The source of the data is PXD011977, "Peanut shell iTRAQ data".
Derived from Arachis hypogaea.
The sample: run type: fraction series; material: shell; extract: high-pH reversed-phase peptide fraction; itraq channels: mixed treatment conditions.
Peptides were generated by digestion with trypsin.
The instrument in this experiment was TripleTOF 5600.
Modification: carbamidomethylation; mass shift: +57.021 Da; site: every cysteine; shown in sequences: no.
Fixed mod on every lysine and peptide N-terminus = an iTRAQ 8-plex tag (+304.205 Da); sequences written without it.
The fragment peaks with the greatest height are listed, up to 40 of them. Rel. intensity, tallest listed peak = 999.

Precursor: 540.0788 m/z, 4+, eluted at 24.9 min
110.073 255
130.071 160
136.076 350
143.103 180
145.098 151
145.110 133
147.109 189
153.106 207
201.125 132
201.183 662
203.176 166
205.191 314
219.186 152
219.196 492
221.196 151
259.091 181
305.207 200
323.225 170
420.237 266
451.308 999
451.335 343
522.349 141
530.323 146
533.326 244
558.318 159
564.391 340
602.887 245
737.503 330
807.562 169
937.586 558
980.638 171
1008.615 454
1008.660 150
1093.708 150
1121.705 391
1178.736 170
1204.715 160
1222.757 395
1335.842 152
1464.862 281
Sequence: KAEALTLEELK (0.99)
PTMs: only the fixed ones; Molecular formula: C76[13C]21H169N22[15N]3O28; Explained intensity: 45%; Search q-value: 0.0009
Assignments: {"y1": 451.308, "b3": 937.586, "b4": 1008.615, "b6": 1222.757, "b5": 1121.705, "y2": 564.391, "b1": 737.503, "b8": 1464.862, "b6-H2O(2+)": 602.887, "tag ion": 305.207, "internal EE": 259.091, "b6-H2O": 1204.715, "b7": 1335.842, "a5": 1093.708}